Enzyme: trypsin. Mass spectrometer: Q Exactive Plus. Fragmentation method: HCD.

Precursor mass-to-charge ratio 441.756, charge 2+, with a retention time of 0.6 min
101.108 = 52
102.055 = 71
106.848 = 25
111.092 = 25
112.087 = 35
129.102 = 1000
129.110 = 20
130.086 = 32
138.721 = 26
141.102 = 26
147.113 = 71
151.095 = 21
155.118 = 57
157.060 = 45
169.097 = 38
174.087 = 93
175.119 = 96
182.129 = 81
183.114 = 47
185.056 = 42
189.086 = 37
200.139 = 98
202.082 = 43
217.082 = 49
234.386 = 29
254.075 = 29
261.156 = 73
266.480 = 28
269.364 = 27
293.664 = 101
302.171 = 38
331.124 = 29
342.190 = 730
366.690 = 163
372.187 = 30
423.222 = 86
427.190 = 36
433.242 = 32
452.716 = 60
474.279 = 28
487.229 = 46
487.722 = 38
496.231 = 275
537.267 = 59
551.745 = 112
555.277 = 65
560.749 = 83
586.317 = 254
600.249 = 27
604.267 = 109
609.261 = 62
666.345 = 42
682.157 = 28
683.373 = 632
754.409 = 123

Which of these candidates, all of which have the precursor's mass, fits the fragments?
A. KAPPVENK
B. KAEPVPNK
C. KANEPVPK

Which one? A, KAPPVENK.

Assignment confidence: confident
Ion assignments: 101.11 [a1] | 102.06 [Imm-E] | 129.10 [y1-H2O] | 130.09 [y1-NH3] | 141.10 [internal AP-CO] | 147.11 [y1] | 169.10 [internal AP] | 182.13 [b2-H2O] | 183.11 [b2-NH3] | 200.14 [b2] | 261.16 [y2] | 293.66 [y5++] | 342.19 [y6++] | 372.19 [y3-H2O] | 423.22 [internal PPVE] | 433.24 [precursor-NH3++] | 537.27 [internal PPVEN] | 586.32 [y5] | 666.35 [y6-NH3] | 683.37 [y6] | 754.41 [y7]